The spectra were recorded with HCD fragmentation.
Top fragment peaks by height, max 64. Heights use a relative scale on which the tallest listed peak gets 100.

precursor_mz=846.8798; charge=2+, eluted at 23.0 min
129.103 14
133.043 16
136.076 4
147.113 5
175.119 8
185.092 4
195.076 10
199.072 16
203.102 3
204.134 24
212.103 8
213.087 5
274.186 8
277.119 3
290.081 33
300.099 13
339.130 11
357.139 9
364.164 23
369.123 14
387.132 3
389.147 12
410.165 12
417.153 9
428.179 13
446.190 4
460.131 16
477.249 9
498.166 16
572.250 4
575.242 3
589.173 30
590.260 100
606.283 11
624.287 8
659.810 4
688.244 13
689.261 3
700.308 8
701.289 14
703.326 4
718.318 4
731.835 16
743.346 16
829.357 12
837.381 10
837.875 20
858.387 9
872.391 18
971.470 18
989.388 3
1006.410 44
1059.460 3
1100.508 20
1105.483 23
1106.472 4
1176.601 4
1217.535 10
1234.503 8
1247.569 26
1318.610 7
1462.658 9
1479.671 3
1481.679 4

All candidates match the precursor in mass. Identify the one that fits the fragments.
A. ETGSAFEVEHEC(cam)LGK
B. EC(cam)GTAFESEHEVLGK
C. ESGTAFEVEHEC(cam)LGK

Chosen: A (ETGSAFEVEHEC(cam)LGK). Matching the b and y ions to the spectrum gives 16 for A, 3 for B and 13 for C.

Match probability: 99%
Fragment matches:
147.113 y1
204.134 y2
477.249 y4
606.283 y5
743.346 y6
872.391 y7
971.470 y8
1100.508 y9
1247.569 y10
624.287 y10++
1318.610 y11
659.810 y11++
703.326 y12++
1462.658 y13
731.835 y13++
446.190 b5
129.103 y1-H2O
213.087 b2-H2O
357.139 b4-H2O
428.179 b5-H2O
575.242 b6-H2O
203.102 a2
837.875 precursor-H2O++
133.043 Imm-C(cam)